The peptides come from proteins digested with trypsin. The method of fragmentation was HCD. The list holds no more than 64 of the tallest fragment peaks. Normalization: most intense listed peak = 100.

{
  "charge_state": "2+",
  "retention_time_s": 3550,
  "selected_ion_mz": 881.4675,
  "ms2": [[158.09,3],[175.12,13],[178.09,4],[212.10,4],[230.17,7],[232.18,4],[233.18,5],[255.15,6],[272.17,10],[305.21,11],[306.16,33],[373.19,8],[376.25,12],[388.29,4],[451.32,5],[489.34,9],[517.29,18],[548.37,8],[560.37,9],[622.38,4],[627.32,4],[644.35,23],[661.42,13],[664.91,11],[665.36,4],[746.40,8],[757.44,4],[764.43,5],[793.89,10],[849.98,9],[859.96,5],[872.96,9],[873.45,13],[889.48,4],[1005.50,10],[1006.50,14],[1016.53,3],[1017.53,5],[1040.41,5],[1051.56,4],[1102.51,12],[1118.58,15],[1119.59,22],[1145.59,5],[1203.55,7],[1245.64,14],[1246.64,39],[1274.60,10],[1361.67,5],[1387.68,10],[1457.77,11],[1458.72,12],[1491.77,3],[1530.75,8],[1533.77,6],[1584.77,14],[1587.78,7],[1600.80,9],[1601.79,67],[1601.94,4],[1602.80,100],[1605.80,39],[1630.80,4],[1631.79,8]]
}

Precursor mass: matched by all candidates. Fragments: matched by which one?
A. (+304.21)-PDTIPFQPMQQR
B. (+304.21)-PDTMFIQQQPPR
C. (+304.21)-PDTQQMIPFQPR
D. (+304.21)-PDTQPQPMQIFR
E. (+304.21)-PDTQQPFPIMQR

C. b and y ion matches: 3 for A, 4 for B, 10 for C, 5 for D and 7 for E.

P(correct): 0.99
Peaks accounted for: 175.12 y1, 272.17 y2, 644.35 y5, 757.44 y6, 1016.53 y8, 1245.64 y10, 517.29 b2, 746.40 b4, 1005.50 b6, 1118.58 b7, 158.09 y1-NH3, 255.15 y2-NH3, 627.32 y5-NH3, 872.96 precursor-NH3²⁺, 305.21 whole tag